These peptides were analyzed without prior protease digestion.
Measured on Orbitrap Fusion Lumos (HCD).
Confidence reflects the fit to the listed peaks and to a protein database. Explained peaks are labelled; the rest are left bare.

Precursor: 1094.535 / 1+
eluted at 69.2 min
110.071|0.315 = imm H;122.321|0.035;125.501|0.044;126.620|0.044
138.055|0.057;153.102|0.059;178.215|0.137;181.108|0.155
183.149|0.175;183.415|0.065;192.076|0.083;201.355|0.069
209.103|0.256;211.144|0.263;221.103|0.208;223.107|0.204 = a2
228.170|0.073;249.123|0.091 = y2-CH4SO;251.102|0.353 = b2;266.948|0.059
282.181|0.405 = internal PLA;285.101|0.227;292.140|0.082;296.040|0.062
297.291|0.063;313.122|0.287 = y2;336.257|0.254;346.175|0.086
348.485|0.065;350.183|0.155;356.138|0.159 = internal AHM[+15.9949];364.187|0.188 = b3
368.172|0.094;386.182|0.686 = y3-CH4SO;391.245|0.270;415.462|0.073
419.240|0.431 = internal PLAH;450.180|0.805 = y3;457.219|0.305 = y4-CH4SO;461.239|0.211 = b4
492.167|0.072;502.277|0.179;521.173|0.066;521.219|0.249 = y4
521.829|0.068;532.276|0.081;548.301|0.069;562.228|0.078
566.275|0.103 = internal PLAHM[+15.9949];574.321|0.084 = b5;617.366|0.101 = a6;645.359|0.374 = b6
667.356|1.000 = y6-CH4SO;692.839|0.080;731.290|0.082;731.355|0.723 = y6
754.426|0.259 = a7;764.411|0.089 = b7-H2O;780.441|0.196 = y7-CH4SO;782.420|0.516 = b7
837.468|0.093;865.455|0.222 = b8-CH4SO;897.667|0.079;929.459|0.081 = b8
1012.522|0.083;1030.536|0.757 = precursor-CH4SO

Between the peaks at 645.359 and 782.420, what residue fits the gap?
Delta = 137.061; match: histidine (H) (residue mass 137.059).

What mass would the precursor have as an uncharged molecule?
1093.528 Da, calculated as (m/z − 1.00728) × 1.

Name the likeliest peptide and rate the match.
{"SYLPLAHM[+15.9949]F": "99%"}

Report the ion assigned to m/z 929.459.
Assignment for m/z 929.459: b8, i.e. the first 8 residues (SYLPLAHM), charge 1+.

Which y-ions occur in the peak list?
y2, y3, y4 and y6.

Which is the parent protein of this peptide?
Long-chain-fatty-acid--CoA ligase 5 (ACSL5, Q9ULC5), residues 303 to 311.